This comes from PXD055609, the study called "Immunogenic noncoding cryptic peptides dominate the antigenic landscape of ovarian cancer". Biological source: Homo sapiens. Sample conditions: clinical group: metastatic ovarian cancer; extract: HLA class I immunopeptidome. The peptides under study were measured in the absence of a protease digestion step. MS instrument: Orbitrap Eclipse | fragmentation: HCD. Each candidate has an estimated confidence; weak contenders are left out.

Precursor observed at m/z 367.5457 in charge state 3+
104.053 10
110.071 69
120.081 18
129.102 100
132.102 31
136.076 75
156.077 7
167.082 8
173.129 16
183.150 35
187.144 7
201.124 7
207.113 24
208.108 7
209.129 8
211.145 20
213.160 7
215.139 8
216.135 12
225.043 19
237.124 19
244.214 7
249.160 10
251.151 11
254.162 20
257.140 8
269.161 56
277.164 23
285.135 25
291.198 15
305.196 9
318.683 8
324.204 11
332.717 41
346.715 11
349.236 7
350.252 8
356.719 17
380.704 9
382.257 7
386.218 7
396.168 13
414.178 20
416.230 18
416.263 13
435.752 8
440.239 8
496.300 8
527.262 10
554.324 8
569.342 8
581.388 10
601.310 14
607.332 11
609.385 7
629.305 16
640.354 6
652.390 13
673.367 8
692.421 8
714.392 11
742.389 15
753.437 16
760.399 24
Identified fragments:
mz,ion
104.053,imm. M
132.102,y(1)
215.139,y(2)-H2O
254.162,b(2)
305.196,b(5)²⁺
382.257,b(3)
496.300,b(4)
581.388,a(5)
609.385,b(5)
Sequence: RPKNLMQTL
Confidence: high, 90%
Modified residues: none; Monoisotopic mass: 1099.6172 Da; Precursor error: -1.7 ppm; Bond coverage: 5 of 8; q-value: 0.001; Species: Homo sapiens; Neutral mass: 1099.615 Da; Order taken from the database: R1-P2, M6-T8